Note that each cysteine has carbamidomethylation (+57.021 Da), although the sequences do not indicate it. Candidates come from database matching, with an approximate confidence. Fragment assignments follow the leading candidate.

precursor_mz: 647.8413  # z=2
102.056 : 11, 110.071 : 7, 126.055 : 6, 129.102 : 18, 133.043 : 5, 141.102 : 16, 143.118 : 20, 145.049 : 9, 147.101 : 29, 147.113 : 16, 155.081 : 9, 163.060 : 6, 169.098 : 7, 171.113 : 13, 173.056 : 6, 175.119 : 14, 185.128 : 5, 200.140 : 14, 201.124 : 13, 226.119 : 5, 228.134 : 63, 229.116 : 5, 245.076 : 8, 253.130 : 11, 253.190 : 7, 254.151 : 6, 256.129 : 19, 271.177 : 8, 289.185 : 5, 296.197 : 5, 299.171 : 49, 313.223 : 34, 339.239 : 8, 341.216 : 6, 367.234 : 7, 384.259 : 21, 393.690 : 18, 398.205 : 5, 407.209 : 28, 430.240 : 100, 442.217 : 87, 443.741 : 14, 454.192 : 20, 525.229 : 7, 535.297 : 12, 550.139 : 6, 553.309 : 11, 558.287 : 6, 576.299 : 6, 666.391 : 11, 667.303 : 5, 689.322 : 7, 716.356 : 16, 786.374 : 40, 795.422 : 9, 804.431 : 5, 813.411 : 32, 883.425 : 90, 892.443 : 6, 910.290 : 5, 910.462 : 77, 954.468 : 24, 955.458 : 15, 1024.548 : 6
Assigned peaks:
175.119: y1
430.240: y4
689.322: y7
786.374: y8
393.690: y8++
883.425: y9
442.217: y9++
954.468: y10
171.113: b2
228.134: b3
341.216: b4
143.118: a2
200.140: a3
313.223: a4
141.102: int(AP-CO)
169.098: int(AP)
173.056: int(GD)
185.128: int(IA)
256.129: int(PAS)
299.171: int(GGIA)
454.192: int(PPSGD)
525.229: int(PSGDPA)
Peptide call: LGGIAPPSGDPASR
How sure: very high, 99%
Other candidates: none close
Mods: none
Molecular formula: C55H91N17O19
Calculated mass: 1293.6677 Da
Backbone bonds with an ion: 8 of 13
Protein match: Uncharacterized protein (CHLRE_01g009800v5, A8JCZ9)
Order not shown by the fragments: L1-G2, S8-D10, P11-S13

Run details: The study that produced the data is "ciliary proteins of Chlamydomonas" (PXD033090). The sample under study is from Chlamydomonas reinhardtii. Protease for the digest: trypsin. MS2 spectra: HCD, acquired on Q Exactive HF.